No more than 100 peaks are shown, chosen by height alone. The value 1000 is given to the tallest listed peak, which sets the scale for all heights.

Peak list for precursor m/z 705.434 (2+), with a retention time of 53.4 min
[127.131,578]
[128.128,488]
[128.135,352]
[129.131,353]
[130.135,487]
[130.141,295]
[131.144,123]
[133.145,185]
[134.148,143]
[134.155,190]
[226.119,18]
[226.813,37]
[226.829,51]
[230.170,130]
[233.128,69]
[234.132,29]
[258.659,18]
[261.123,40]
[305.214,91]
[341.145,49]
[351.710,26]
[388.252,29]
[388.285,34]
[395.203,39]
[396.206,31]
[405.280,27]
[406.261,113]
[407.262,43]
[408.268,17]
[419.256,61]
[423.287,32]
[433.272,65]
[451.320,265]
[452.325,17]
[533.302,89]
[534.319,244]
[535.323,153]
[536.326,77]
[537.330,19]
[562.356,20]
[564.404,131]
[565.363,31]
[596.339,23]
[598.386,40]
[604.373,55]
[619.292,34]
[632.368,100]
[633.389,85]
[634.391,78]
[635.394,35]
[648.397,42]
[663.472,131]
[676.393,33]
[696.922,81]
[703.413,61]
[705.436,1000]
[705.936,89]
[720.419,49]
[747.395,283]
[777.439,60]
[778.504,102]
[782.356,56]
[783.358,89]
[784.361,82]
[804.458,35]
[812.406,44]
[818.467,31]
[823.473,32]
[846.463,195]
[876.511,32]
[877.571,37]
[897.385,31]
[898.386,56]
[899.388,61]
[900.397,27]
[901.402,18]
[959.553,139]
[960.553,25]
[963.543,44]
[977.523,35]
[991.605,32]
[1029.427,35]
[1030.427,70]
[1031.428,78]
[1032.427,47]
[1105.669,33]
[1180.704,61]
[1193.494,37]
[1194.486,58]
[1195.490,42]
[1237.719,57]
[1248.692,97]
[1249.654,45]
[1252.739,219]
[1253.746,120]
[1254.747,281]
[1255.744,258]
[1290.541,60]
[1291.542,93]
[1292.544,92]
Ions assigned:
  127.131 reporter
  128.128 reporter
  128.135 reporter
  129.131 reporter
  130.135 reporter
  130.141 reporter
  131.144 reporter
  133.145 reporter
  134.148 reporter
  134.155 reporter
  305.214 intact tag
  419.256 b1
  451.320 y1
  452.325 y1 13C
  533.302 b2
  564.404 y2
  604.373 a3
  632.368 b3
  663.472 y3
  696.922 precursor-NH3^2
  705.436 precursor^2
  705.936 precursor^2 13C
  747.395 b4
  778.504 y4
  818.467 a5
  846.463 b5
  877.571 y5
  959.553 b6
  960.553 b6 13C
  991.605 y6
Interpretation: (tmtpro)-NNVDVIK(tmtpro)
Probability: 0.99
Alternatives: nothing close
PTMs: a TMTpro tag on the N-terminus and a TMTpro tag on K7
Elemental formula: C50[13C]14H110N12[15N]4O18
Intensity explained: 58%
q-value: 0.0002
Observed mass: 1408.853 Da
Order taken from the database: none
Probable second peptide in the scan: (tmtpro)-SIGNTVSPQDVM(ox)NK(tmtpro) [z=3] - b3 562.356, y2 565.363, b4 676.393, b5 777.439, b6 876.511, b7 963.543

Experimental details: Protease for the digest: trypsin. MS/MS acquired on Orbitrap Fusion Lumos.